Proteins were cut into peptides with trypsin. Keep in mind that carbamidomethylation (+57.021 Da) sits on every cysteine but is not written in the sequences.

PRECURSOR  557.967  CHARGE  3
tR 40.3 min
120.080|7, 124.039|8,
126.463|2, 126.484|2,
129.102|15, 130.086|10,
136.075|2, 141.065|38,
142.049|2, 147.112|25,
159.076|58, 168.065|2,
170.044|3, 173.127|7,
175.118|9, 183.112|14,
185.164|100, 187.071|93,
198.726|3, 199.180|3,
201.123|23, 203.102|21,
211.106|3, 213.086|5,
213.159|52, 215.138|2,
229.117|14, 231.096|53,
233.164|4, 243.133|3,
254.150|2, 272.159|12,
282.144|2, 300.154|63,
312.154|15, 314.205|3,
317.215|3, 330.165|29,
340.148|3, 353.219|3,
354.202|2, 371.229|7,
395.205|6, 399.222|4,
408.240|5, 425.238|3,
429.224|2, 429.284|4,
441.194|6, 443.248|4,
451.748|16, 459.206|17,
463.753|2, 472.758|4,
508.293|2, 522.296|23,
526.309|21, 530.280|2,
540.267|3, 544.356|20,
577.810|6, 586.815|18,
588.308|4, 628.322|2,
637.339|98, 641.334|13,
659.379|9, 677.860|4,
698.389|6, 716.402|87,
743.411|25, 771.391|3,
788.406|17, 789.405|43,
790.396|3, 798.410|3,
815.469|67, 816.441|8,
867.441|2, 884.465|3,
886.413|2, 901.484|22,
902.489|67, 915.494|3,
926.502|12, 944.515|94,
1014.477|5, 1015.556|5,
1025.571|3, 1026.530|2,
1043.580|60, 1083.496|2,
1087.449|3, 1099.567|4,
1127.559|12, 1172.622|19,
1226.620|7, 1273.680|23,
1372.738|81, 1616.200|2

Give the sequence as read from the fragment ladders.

The precursor is at m/z 557.967, its charge is 3+, and its neutral mass is 1670.879 Da.

y series, read from the C-terminus, starting from water plus a proton (19.018):
y1 147.112: +128.094 = K
y3 317.215: +170.103 = maybe A + V, or G + L/I; order not shown
y5 544.356: +227.141 = maybe A + R, or L/I + N, or Q + V; order not shown
y6 659.379: +115.023 = D
y7 716.402: +57.023 = G
y8 815.469: +99.067 = V
y9 944.515: +129.046 = E
y10 1043.580: +99.065 = V
y11 1172.622: +129.042 = E
y12 1273.680: +101.058 = T
y13 1372.738: +99.058 = V
Subtracting the last y ion from MH+: 299.15 = maybe L/I + W; order not shown

We read the b series from the N-terminus, starting from a proton (1.007):
b? 187.071: +186.064 = maybe W, or A + D, or E + G; order not shown
b? 300.154: +113.083 = L/I
b? 399.222: +99.068 = V

What the steps support is [186.064 Da]LVTEVEVGD[227.141 Da][170.103 Da]K; they leave the rest open. L stands for leucine or isoleucine, which have the same mass.

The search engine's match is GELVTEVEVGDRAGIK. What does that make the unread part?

The gap of 186.064 is GE, calculated 186.064.
The gap of 227.141 is RA, calculated 227.138.
The gap of 170.103 is GI, calculated 170.106.
Whole peptide: calculated 1670.884 Da, measured 1670.879.

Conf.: high
Annotated peaks: y1 +K (147.112); y3 +GI (317.215); y5 +RA (544.356); y6 +D (659.379); y7 +G (716.402); y8 +V (815.469); y8(2+) (408.240); y9 +E (944.515); y9(2+) (472.758); y10 +V (1043.580); y10(2+) (522.296); y11 +E (1172.622); y11(2+) (586.815); y12 +T (1273.680); y12(2+) (637.339); y13 +V (1372.738); y14(2+) +L (743.411); b2 +GE (187.071); b3 +L (300.154); b4 +V (399.222); y1-18 (129.102); y1-17 (130.086); y4-17 (371.229); y7-18 (698.389); y9-18 (926.502); y9-18(2+) (463.753); y10-18 (1025.571); y11-18(2+) (577.810); y13-18(2+) (677.860); b3-18 (282.144); a2 (159.076); a3 (272.159); int(VT-28) (173.127); int(VT-18) (183.112); int(VT) (201.123); int(TE-28) (203.102); int(EV-18) (211.106); int(TE-18) (213.086); int(EL-28) (215.138); int(EV) (229.117); int(TE) (231.096); int(EL) (243.133); int(VTE-18) (312.154); int(LVT) (314.205); int(VTE) (330.165); int(ELVT) (443.248); int(TEVE) (459.206)
Probably co-isolated: VIIFDHTIR (2+), giving y1 (175.118); b2 (213.159); y4 (526.309); y5 (641.334); y6 (788.406); y7 (901.484)